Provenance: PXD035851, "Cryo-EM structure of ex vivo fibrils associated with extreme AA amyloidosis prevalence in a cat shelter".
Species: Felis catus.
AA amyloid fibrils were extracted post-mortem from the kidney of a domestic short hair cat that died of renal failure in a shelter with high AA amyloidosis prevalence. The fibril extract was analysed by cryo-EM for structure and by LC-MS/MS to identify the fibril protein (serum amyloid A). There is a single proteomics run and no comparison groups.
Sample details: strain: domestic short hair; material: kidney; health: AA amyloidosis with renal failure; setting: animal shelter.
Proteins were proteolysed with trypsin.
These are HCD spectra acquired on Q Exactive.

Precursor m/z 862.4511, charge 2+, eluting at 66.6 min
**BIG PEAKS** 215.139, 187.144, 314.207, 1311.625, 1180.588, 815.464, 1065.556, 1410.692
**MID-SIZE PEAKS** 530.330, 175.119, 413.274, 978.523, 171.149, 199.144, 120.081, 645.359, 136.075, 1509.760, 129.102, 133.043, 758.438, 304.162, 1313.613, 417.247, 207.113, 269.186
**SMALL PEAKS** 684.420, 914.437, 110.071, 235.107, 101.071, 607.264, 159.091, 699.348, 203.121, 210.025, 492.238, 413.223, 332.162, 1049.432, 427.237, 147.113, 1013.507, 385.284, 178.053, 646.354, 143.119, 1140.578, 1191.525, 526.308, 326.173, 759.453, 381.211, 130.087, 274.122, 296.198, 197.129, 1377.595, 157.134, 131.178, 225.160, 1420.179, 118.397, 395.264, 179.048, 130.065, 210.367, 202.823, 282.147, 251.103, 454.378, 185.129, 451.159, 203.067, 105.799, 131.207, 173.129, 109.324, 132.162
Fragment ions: y1 +R = 175.119 | y2 +E = 304.162 | y3 +L = 417.247 | y4 +L = 530.330 | y5 +D = 645.359 | y6 +I = 758.438 | y7 +G = 815.464 | y8 +Y = 978.523 | y9 +S = 1065.556 | y10 +D = 1180.588 | y11 +M = 1311.625 | y12 +V = 1410.692 | y13 +V = 1509.760 | b2 +TI = 215.139 | b3 +V = 314.207 | b4 +V = 413.274 | b2-H2O = 197.129 | b3-H2O = 296.198 | b4-H2O = 395.264 | b5-H2O = 526.308 | a2 = 187.144 | a4 = 385.284 | internal-VV-CO = 171.149 | internal-VV = 199.144 | internal-DS = 203.067 | internal-SY = 251.103 | imm. Y = 136.075
Putative peptide: TIVVMDSYGIDLLER
Confidence: 99%
Theoretical neutral mass: 1722.8862 Da | Precursor error: +0.8 ppm | Intensity explained: 80% | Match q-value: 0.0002 | Protein match: Long-chain-fatty-acid--CoA ligase (ACSL1, A0ABI7X0R7) | Protein's organism: Felis catus